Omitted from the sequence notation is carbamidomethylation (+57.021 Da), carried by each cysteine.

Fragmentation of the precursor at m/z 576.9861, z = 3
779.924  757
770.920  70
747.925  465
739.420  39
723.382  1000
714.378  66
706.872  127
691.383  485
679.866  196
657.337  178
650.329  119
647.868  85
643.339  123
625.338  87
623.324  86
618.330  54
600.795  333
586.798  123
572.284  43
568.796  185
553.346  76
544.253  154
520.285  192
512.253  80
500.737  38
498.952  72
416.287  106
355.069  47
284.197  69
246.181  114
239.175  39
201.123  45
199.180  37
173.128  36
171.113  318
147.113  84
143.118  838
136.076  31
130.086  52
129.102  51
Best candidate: GLLSIRYPM[+15.9949]EHGIVK - confident
Modifications: oxidation on M9
Error: -1.6 ppm
Share of listed intensity explained: 76%
Cleavages seen: 8 of 14
From protein: Alpha-centractin (ACTR1A, P61163)
Observed mass: 1727.936 Da
Order not shown by the fragments: G1-L2, R6-E10, G12-I13
What each peak is:
129.102  y1-H2O
130.086  y1-NH3
136.076  imm. Y
143.118  a2
147.113  y1
171.113  b2
173.128  int LS-CO
201.123  int LS
246.181  y2
284.197  b3
416.287  y4
520.285  y13^3
553.346  y5
623.324  y10^2
647.868  y11-CH4SO^2
657.337  b11^2
679.866  y11^2
691.383  y12-CH4SO^2
714.378  y12-H2O^2
723.382  y12^2
747.925  y13-CH4SO^2
770.920  y13-H2O^2
779.924  y13^2

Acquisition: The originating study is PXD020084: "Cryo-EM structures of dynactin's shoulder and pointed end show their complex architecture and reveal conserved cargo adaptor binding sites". Biological source: Homo sapiens. Proteolytic enzyme: trypsin. Mass spectrometer used: Orbitrap Fusion Lumos.